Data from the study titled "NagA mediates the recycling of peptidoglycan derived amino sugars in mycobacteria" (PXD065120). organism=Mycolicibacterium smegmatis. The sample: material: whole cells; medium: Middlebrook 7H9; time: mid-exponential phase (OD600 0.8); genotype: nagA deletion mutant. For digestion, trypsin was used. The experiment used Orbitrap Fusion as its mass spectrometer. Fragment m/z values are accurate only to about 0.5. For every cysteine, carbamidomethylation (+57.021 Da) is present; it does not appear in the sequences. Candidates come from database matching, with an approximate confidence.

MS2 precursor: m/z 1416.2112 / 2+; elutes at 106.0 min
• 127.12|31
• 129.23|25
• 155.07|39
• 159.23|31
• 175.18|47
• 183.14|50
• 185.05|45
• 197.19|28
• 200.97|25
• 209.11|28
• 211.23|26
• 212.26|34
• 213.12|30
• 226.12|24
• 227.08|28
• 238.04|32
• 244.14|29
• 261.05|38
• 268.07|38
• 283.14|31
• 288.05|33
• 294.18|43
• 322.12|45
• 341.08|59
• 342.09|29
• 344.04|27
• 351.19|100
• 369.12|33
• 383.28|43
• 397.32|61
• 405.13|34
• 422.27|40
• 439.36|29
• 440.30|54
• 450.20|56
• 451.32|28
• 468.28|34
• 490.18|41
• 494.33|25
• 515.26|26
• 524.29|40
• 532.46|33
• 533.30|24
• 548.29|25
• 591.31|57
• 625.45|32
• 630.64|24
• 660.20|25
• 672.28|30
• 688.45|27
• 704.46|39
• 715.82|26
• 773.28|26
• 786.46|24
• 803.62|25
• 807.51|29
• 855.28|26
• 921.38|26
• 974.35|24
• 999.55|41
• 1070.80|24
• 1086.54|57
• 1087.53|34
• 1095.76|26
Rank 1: GPLTVPIWYQYSPGGEPWVLTGNGSR (confidence 0.90)
Modified residues: none
Elemental formula: C132H191N33O37
Precursor mass error: -0.0 ppm
Share of listed intensity explained: 35%
From protein: Pyridoxamine 5'-phosphate oxidase-related, FMN-binding protein (MSMEI_5565, I7FL29)
Taxon: Mycolicibacterium smegmatis
Marked peaks: 351.19 is b4-H2O | 1086.54 is y10 | 591.31 is y6 | 440.30 is a5 | 175.18 is y1 | 490.18 is y5 | 999.55 is a9 | 155.07 is b2 | 704.46 is y7 | 268.07 is b3 | 1087.53 is y10 isotope | 468.28 is b5 | 369.12 is b4 | 159.23 is imm W | 127.12 is a2 | 244.14 is y2-H2O | 548.29 is b6-NH3 | 803.62 is y8 | 786.46 is y8-NH3